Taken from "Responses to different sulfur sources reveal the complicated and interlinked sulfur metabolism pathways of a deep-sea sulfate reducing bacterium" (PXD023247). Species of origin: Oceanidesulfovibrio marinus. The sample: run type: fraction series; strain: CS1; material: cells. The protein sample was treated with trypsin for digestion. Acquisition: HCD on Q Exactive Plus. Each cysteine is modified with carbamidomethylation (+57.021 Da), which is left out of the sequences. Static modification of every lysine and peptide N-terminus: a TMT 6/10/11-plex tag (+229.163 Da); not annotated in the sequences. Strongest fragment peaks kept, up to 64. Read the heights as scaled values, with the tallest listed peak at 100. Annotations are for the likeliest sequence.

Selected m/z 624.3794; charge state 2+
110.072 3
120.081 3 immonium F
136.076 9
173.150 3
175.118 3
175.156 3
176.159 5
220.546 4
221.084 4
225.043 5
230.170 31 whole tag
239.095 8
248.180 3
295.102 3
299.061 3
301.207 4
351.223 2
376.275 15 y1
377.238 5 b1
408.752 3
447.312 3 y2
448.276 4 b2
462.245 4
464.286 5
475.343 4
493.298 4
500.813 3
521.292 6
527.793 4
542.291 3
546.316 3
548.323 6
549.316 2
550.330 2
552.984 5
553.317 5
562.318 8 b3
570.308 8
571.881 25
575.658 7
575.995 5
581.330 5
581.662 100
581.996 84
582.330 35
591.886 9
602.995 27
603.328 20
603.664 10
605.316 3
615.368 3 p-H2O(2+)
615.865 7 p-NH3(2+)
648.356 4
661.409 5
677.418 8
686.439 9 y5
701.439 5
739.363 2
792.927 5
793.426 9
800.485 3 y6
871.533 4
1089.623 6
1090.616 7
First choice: FANPAAAK 0.90
Mods: only the fixed ones; Theoretical neutral mass: 1246.7440 Da; Intensity explained: 15%; Source protein: EAL domain-containing protein (DQK91_01495, A0A6P1ZLF3); Protein positions: 235-242; Neutral mass: 1246.744 Da; Stretches of unproven order: P4-A6